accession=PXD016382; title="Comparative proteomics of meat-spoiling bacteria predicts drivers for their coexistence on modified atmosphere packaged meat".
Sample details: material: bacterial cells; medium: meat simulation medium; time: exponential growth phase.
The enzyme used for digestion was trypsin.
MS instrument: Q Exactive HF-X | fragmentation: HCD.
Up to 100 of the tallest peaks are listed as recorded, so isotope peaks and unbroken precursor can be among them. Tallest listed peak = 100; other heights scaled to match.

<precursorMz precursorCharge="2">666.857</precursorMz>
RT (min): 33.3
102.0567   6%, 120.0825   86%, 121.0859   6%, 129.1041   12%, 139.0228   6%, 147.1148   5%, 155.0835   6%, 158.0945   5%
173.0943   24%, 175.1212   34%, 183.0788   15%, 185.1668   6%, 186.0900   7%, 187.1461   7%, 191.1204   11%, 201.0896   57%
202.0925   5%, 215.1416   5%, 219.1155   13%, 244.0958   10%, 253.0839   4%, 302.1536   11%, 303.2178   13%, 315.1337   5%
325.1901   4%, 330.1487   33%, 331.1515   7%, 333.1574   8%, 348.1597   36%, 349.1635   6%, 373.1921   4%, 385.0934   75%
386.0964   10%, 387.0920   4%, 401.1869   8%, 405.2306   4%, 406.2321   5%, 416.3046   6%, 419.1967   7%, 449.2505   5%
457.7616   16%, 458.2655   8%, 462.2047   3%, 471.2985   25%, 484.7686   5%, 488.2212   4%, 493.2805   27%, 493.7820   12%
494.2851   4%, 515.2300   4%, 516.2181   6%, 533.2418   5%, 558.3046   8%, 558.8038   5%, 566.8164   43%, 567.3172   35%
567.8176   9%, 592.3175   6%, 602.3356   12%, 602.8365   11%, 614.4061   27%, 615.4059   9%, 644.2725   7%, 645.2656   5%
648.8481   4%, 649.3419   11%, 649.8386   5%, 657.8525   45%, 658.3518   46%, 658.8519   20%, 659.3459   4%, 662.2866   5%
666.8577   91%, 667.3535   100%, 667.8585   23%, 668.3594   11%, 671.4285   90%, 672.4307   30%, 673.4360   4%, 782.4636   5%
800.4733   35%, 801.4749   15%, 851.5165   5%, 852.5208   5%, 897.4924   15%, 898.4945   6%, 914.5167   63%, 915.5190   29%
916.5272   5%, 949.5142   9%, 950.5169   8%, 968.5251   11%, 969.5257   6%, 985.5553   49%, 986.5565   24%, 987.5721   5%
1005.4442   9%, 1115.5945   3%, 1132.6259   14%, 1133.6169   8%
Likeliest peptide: EAFANEGPTLKR
Confidence: 0.99
Explained intensity: 85%
Cleavages seen: 10 of 11
From protein: Large ribosomal subunit protein uL22 (rplV, A0AB35G097)
Residues: 78-89
Order taken from the database: P8-T9
Fragment ions:
175.1212 → y1
303.2178 → y2
416.3046 → y3
614.4061 → y5
671.4285 → y6
800.4733 → y7
914.5167 → y8
457.7616 → y8^2+
985.5553 → y9
493.2805 → y9^2+
1132.6259 → y10
566.8164 → y10^2+
602.3356 → y11^2+
201.0896 → b2
348.1597 → b3
419.1967 → b4
533.2418 → b5
662.2866 → b6
158.0945 → y1-NH3
782.4636 → y7-H2O
897.4924 → y8-NH3
449.2505 → y8-NH3^2+
968.5251 → y9-NH3
484.7686 → y9-NH3^2+
1115.5945 → y10-NH3
558.3046 → y10-NH3^2+
183.0788 → b2-H2O
330.1487 → b3-H2O
401.1869 → b4-H2O
515.2300 → b5-H2O
516.2181 → b5-NH3
644.2725 → b6-H2O
645.2656 → b6-NH3
102.0567 → a1
173.0943 → a2
657.8525 → precursor-H2O^2+
666.8577 → precursor^2+
155.0835 → GP internal
186.0900 → AN internal
187.1461 → TL-CO internal
191.1204 → AF-CO internal
215.1416 → TL internal
219.1155 → AF internal
244.0958 → NE internal
315.1337 → ANE internal
333.1574 → FAN internal
462.2047 → FANE internal
120.0825 → immonium F
121.0859 → immonium F isotope
202.0925 → b2 isotope
331.1515 → b3-H2O isotope
349.1635 → b3 isotope
458.2655 → y8^2+ isotope
493.7820 → y9^2+ isotope
494.2851 → y9^2+ 2nd isotope
558.8038 → y10-NH3^2+ isotope
567.3172 → y10^2+ isotope
567.8176 → y10^2+ 2nd isotope
602.8365 → y11^2+ isotope
615.4059 → y5 isotope
658.3518 → precursor-H2O^2+ isotope
658.8519 → precursor-H2O^2+ 2nd isotope
667.3535 → precursor^2+ isotope
667.8585 → precursor^2+ 2nd isotope
668.3594 → precursor^2+ 3rd isotope
672.4307 → y6 isotope
673.4360 → y6 2nd isotope
801.4749 → y7 isotope
898.4945 → y8-NH3 isotope
915.5190 → y8 isotope
916.5272 → y8 2nd isotope
969.5257 → y9-NH3 isotope
986.5565 → y9 isotope